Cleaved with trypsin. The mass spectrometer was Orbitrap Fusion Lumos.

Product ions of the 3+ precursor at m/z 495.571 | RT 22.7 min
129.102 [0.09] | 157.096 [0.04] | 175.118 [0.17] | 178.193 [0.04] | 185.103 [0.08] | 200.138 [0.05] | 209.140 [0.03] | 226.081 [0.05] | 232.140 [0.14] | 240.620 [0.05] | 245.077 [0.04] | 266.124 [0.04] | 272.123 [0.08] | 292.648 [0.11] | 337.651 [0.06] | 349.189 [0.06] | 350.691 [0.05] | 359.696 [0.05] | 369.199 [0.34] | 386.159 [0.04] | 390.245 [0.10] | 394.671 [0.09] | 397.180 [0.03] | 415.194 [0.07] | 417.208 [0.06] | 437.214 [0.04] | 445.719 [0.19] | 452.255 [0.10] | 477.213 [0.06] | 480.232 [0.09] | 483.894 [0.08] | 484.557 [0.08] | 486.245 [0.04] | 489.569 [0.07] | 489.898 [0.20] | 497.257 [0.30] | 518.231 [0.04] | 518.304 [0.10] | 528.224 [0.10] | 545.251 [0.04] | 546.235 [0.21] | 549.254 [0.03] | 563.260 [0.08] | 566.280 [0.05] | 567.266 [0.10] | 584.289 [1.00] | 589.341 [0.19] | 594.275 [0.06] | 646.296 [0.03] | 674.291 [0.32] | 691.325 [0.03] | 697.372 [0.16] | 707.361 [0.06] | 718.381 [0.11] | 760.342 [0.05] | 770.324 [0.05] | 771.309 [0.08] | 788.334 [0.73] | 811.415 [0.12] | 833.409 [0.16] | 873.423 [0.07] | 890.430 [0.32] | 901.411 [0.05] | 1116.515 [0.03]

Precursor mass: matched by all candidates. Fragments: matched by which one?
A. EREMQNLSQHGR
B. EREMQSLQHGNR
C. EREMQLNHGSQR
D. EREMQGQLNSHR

EREMQNLSQHGR, choice A.

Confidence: almost certain
Peak identities:
* 175.118 = y_1
* 232.140 = y_2
* 369.199 = y_3
* 185.103 = y_3^2+
* 497.257 = y_4
* 584.289 = y_5
* 292.648 = y_5^2+
* 697.372 = y_6
* 349.189 = y_6^2+
* 811.415 = y_7
* 415.194 = b_3
* 546.235 = b_4
* 674.291 = b_5
* 337.651 = b_5^2+
* 788.334 = b_6
* 394.671 = b_6^2+
* 901.411 = b_7
* 1116.515 = b_9
* 480.232 = y_4-17
* 240.620 = y_4-17^2+
* 566.280 = y_5-18
* 567.266 = y_5-17
* 397.180 = b_3-18
* 528.224 = b_4-18
* 770.324 = b_6-18
* 771.309 = b_6-17
* 386.159 = b_6-17^2+
* 646.296 = a_5
* 760.342 = a_6
* 873.423 = a_7
* 489.569 = parent-18^3+
* 489.898 = parent-17^3+
* 266.124 = internal-QH
* 545.251 = internal-REMQ